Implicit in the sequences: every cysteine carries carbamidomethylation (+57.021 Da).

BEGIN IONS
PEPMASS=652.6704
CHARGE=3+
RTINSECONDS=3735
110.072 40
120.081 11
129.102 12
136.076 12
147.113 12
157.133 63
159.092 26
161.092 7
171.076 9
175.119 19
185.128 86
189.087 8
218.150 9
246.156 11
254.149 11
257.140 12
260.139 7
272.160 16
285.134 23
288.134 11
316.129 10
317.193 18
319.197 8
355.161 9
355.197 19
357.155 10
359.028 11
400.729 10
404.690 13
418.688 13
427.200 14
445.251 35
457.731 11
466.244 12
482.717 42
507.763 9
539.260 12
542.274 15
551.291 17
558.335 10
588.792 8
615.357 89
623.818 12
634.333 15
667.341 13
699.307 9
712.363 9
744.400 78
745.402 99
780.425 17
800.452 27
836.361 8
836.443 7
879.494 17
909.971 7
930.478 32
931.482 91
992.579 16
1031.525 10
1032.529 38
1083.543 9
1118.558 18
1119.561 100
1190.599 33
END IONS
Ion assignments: 110.072 -> imm H | 120.081 -> imm F | 129.102 -> y1-H2O | 147.113 -> y1 | 218.150 -> y2 | 257.140 -> a2 | 285.134 -> b2 | 418.688 -> b7++ | 482.717 -> b8++ | 539.260 -> b9++ | 588.792 -> b10++ | 667.341 -> y6 | 699.307 -> b6 | 780.425 -> y7 | 836.361 -> b7 | 836.443 -> y15++ | 879.494 -> y8 | 909.971 -> y16++ | 992.579 -> y9
Likeliest peptide: HFVEEGHQIVLSQSFAK, near certain
Modified residues: none; Elemental formula: C89H134N24O26; Calculated monoisotopic mass: 1954.9901 Da; Intensity explained: 20%; Bonds covered: 10 of 16; Protein match: aspartate transaminase (A0A0F7SQP0); Protein positions: 255-271; Observed mass: 1954.989 Da
Looks chimeric with: IASTWEGIQAAR, charge 2, m/z 651.84; its peaks: 175.119 -> y1 | 185.128 -> b2 | 246.156 -> y2 | 272.160 -> b3 | 317.193 -> y3 | 445.251 -> y4 | 558.335 -> y5 | 615.357 -> y6 | 744.400 -> y7 | 930.478 -> y8 | 1031.525 -> y9 | 1118.558 -> y10

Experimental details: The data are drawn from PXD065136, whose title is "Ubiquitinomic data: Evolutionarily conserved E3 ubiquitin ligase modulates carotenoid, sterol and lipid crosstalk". Organism(s): Phaffia rhodozyma. Experimental condition: strain: CBS 6938; genotype: wild type; material: cells; time: 12 h culture; extract: K-ε-GG ubiquitin remnant peptide enrichment. The protease here was trypsin. Mass spectrometer Q Exactive HF-X, fragmentation HCD.